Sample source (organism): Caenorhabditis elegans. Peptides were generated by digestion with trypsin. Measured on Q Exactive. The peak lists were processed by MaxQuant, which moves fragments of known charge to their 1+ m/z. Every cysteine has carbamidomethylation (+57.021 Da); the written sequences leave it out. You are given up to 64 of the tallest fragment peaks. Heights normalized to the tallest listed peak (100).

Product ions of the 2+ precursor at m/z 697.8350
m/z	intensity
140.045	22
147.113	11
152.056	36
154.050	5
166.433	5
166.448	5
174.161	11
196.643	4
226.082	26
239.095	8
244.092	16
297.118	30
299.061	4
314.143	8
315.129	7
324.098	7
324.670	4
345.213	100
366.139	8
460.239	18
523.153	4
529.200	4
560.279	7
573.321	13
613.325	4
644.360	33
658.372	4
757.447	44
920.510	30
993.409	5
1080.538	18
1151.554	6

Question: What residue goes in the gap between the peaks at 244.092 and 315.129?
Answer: Measured gap 71.037 versus residue mass 71.037: a match to alanine (A).

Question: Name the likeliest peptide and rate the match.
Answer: {"ENACYLALDPTK": 0.99}

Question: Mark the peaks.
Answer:
- y1, 147.11
- b2-H2O, 226.08
- b2, 244.09
- b3-H2O, 297.12
- b3, 315.13
- int CY, 324.10
- y3, 345.21
- y4, 460.24
- y5, 573.32
- y6, 644.36
- y7, 757.45
- y8, 920.51
- y9, 1080.54

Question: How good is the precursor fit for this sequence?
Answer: Expected m/z 697.8347; deviation +0.5 ppm.

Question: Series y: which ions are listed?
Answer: y1, y3, y4, y5, y6, y7, y8 and y9.